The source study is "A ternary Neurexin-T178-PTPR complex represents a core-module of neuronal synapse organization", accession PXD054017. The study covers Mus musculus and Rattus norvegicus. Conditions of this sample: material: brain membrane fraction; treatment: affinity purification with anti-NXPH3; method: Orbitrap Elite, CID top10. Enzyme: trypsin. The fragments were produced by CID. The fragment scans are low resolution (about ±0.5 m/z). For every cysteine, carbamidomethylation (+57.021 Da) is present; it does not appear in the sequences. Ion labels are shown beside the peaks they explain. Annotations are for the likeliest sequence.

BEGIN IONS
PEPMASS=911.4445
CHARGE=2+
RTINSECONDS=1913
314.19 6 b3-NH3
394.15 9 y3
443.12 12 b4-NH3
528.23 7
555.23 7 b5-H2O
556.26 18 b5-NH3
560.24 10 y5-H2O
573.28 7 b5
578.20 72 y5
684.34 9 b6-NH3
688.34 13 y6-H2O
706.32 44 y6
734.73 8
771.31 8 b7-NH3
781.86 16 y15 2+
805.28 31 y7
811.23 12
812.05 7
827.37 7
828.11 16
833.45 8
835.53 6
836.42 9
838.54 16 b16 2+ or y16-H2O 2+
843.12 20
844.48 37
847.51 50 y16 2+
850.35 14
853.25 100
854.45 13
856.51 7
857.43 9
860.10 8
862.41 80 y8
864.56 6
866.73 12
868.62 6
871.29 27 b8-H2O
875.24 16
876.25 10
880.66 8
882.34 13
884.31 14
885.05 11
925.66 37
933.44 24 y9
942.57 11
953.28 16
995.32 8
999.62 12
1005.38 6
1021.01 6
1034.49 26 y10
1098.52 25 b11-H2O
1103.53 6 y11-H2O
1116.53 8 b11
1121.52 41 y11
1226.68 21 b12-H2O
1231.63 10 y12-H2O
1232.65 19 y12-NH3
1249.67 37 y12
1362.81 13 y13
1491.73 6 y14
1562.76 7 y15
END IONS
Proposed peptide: QMAEIQSTAGVKPSCSK
ID confidence: 0.99
Precursor error: -0.9 ppm | Species: Mus musculus | Neutral mass: 1820.874 Da | Order not fixed by the main ion series: P13-S14, C15-K17